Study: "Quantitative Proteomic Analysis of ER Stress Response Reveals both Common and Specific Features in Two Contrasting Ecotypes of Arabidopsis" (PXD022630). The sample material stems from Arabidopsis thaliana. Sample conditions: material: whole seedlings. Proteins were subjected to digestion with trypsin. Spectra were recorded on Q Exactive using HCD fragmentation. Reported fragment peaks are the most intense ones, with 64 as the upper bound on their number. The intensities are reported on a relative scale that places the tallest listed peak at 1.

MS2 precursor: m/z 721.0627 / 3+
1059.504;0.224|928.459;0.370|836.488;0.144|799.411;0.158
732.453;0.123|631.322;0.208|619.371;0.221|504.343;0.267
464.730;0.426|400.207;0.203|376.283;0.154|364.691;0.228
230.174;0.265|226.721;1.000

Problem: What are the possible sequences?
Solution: [TMT6plex]-CPSGGPAEMVASLLDQK[TMT6plex] (confidence 0.99)

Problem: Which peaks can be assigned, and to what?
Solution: 928.46 -> b8, 504.34 -> y2, 230.17 -> cleaved tag, 1059.50 -> b9, 619.37 -> y3, 631.32 -> b5, 799.41 -> b7, 376.28 -> y1, 732.45 -> y4

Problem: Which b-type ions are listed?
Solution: b5, b7, b8 and b9.

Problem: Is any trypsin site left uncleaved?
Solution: Zero missed sites.

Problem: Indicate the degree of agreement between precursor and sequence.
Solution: By calculation the m/z is 721.0514, which means an error of +15.6 ppm.